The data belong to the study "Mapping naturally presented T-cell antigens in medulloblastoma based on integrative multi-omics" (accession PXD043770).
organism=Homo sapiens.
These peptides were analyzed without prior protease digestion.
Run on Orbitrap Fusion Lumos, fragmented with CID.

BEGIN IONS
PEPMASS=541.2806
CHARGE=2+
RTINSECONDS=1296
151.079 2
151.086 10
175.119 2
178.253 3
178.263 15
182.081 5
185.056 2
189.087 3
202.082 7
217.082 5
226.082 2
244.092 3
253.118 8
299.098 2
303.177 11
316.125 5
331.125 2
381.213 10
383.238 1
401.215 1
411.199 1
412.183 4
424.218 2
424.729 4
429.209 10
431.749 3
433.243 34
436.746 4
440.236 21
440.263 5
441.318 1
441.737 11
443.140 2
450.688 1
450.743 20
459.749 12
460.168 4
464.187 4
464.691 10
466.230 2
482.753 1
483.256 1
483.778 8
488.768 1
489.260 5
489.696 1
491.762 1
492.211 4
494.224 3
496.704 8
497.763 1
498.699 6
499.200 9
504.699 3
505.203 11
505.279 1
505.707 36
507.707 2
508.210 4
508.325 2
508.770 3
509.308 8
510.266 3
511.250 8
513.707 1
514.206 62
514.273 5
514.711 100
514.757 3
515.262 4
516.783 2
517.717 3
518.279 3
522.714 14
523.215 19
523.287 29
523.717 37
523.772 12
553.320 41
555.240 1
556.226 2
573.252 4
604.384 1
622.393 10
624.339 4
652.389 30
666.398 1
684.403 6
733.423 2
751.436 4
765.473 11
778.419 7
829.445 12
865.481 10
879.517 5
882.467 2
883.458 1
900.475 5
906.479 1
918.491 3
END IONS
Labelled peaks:
182.081  y1
253.118  y2
381.213  y3
509.308  y4
622.393  y5
751.436  y6
865.481  y7
433.243  y7++
497.763  y8++
217.082  b2
331.125  b3
460.168  b4
573.252  b5
829.445  b7
900.475  b8
450.743  b8++
733.423  y6-H2O
424.729  y7-NH3++
443.140  b4-NH3
555.240  b5-H2O
556.226  b5-NH3
882.467  b8-H2O
883.458  b8-NH3
441.737  b8-H2O++
189.087  a2
441.318  int(LKKA)
Ranked matches: {"SENELKKAY": "almost certain, 99%"}
PTMs: none
Formula: C47H76N12O17
Monoisotopic mass: 1080.5451 Da
Precursor mass error: +1.4 ppm
Bonds covered: 8 of 8
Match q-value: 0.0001
Protein match: DnaJ homolog subfamily A member 2 (DNAJA2, O60884)
Position in protein: 20-28